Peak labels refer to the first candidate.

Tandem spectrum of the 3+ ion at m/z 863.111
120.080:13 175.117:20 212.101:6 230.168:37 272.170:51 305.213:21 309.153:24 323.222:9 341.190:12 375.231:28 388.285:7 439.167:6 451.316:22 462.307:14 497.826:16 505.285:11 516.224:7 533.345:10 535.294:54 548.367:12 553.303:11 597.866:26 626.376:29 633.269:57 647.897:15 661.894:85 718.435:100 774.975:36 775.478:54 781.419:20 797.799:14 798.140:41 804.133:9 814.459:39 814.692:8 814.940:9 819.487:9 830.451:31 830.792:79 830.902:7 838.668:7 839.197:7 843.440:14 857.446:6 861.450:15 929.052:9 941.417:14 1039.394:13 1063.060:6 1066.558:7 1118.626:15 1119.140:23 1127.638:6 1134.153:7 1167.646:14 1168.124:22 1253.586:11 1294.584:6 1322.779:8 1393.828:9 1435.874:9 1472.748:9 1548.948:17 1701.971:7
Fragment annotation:
175.117 y1
272.170 y2
305.213 whole tag
341.190 y3-H3PO4
439.167 y3
462.307 b3 2+
497.826 b4 2+
533.345 b5 2+
535.294 y5-H3PO4
597.866 b6 2+
626.376 b7 2+
633.269 y5
661.894 b8 2+
718.435 b9 2+
774.975 b10 2+
775.478 b10 2+ iso1
830.451 parent-H3PO4 3+
830.792 parent-H3PO4 3+ iso1
857.446 parent-NH3 3+
929.052 b13-H3PO4 2+
941.417 y8-H3PO4
1039.394 y8
1322.779 b8
1435.874 b9
1548.948 b10
Proposed peptides:
1. (tmtpro)-K(tmtpro)SVAAEGALLPQT(ph)PPS(ph)PR (prob. 99%)
Molecular formula: C96[13C]14H187N25[15N]4O37P2; Calculated mass: 2586.3469 Da; Explained intensity: 59%; Cleavages seen: 12 of 17; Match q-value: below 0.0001; Protein match: Ras-specific guanine nucleotide-releasing factor RalGPS2 (RALGPS2, Q86X27); Neutral mass: 2586.311 Da; Residues whose order the peaks leave open: K1-V3, P11-T13

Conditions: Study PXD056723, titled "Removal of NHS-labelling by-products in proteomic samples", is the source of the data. The study's record names Homo sapiens and Bos taurus. The sample: strain: Expi293; material: cell line tryptic peptides; treatment: pooled quench conditions; extract: phosphopeptide enriched (Zr IMAC); pooled channels: Tris, hydroxylamine, methylamine quench. Proteins were subjected to digestion with trypsin. Peptides were fragmented with HCD and the spectra were recorded on Orbitrap Ascend.